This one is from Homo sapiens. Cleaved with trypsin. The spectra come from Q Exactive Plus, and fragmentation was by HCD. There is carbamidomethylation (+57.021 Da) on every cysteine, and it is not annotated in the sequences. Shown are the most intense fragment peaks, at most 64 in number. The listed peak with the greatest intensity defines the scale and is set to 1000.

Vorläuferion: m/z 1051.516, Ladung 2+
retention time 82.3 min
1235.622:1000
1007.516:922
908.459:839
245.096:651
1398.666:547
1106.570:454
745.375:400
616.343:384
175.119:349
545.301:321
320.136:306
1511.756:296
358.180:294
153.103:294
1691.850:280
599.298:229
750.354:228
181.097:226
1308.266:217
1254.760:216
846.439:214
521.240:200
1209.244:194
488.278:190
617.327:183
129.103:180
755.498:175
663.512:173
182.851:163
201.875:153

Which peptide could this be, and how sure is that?
1. ATSSPM[+15.9949]LYEVVYEAGALER (0.99)

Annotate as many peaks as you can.
175.119	y1
245.096	PM[+15.9949] internal
358.180	PM[+15.9949]L internal
488.278	y4
521.240	PM[+15.9949]LY internal
545.301	y5
616.343	y6
745.375	y7
908.459	y8
1007.516	y9
1106.570	y10
1235.622	y11
1398.666	y12
1511.756	y13
1691.850	y15-CH4SO

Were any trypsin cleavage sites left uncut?
No missed cleavages.

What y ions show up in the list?
y1, y4, y5, y6, y7, y8, y9, y10, y11, y12 and y13.

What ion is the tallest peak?
mz=1235.622; ion=y11; description=the last 11 residues (EVVYEAGALER), charge 1+